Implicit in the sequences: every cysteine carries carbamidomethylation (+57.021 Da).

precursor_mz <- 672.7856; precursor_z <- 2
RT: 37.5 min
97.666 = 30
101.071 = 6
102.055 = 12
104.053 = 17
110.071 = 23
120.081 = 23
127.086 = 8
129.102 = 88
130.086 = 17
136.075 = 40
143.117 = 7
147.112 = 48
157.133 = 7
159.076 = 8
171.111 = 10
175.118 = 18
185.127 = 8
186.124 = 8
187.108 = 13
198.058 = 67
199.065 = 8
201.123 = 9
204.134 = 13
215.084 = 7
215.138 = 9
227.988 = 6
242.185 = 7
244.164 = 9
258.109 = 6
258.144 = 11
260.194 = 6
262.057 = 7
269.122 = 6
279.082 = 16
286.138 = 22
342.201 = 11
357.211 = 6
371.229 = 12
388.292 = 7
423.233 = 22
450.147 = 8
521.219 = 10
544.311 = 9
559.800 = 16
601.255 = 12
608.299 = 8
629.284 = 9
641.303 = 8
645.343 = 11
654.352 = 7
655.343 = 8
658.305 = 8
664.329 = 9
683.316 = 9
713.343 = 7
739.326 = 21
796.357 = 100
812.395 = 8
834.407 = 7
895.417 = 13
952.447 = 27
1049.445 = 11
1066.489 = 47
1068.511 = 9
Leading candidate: MM(ox)NGVGGSGDFTR
Match probability: 80%
Next best: M(ox)MNGVGGSGDFTR [20%]
Positional isomers that this scan does not fully resolve.
Peak assignments (first sequence): 175.12 [y1] | 423.23 [y3] | 796.36 [y8] | 895.42 [y9] | 952.45 [y10] | 1066.49 [y11] | 279.08 [b2] | 450.15 [b4] | 215.08 [b2-CH4SO] | 104.05 [immonium M] | 120.08 [immonium F]

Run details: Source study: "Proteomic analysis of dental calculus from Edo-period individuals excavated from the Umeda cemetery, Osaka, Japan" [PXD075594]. Protein cleavage by trypsin. Spectra were acquired by HCD fragmentation; the instrument was Q Exactive Plus.